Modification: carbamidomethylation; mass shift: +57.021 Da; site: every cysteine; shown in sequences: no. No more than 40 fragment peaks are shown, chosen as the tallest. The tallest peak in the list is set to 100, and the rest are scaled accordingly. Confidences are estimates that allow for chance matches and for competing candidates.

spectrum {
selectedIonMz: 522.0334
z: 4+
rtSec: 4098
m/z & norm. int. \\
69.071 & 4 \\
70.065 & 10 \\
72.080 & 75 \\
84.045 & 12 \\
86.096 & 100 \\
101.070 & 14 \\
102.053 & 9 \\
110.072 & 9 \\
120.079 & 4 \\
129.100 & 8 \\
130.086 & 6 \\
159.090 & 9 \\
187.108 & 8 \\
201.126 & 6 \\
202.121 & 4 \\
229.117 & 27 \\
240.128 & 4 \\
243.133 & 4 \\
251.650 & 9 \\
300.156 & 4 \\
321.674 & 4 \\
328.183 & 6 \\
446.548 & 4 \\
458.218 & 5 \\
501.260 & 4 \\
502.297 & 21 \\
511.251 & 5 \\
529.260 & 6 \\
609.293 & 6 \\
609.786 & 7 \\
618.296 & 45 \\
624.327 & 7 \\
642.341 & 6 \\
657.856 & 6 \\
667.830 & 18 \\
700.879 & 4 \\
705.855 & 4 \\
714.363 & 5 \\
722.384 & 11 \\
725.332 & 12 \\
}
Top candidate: LGESAAIEALKEWGQPK(+43.01)SK (prob. 20%) / LGESAAIEAIKEWGQPK(+43.01)SK (prob. 20%)
Peak labels for the leading candidate: 502.297 y4, 251.650 y4++, 657.856 y11++, 722.384 y12++, 300.156 b3, 458.218 b5, 529.260 b6, 642.341 b7, 129.100 y1-H2O, 130.086 y1-NH3, 511.251 b6-H2O, 624.327 b7-H2O, 501.260 a6, 243.133 IE internal, 70.065 imm P, 84.045 imm E-H2O, 86.096 imm L/I, 101.070 imm Q, 102.053 imm E, 159.090 imm W

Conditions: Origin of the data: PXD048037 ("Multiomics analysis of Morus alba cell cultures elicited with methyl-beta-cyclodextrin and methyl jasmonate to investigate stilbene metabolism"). The sample was obtained from Morus alba. Experimental condition: material: suspension culture cells; extract: total protein, phenol extraction, tryptic digest. The proteins had been digested by trypsin. Run on 6550 iFunnel Q-TOF LC/MS, fragmented with CID.